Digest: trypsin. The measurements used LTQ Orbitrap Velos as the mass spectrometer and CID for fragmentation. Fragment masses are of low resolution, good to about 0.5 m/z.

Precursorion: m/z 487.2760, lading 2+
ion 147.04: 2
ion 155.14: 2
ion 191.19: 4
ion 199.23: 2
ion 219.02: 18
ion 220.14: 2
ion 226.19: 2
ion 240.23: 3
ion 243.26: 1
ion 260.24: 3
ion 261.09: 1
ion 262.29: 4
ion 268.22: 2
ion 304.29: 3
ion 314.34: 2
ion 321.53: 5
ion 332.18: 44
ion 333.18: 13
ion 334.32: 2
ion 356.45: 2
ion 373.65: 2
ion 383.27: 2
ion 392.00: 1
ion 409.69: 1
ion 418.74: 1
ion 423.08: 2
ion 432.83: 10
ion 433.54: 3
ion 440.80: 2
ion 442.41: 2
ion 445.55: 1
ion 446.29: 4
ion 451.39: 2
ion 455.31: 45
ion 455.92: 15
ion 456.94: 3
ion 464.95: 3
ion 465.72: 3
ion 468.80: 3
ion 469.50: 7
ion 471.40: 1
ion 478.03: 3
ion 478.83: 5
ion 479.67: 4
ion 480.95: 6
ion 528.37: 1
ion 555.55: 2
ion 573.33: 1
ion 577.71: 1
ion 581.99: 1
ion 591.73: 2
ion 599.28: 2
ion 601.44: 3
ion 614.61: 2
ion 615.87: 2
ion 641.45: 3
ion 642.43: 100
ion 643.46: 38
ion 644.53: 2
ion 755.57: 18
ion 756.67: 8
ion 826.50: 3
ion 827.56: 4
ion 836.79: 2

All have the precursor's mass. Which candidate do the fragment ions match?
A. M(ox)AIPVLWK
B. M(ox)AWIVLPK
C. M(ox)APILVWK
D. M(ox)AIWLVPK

Answer: A
Looking at matched b and y ions, we get 12 for A, 6 for B, 7 for C and 9 for D.

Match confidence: near certain, 99%
Explained peaks: 642.43 [y5] | 332.18 [b3] | 643.46 [y5 isotope] | 219.02 [b2] | 755.57 [y6] | 333.18 [y2] | 756.67 [y6 isotope] | 446.29 [y3] | 827.56 [b7] | 191.19 [a2] | 304.29 [a3] | 641.45 [b6] | 826.50 [y7]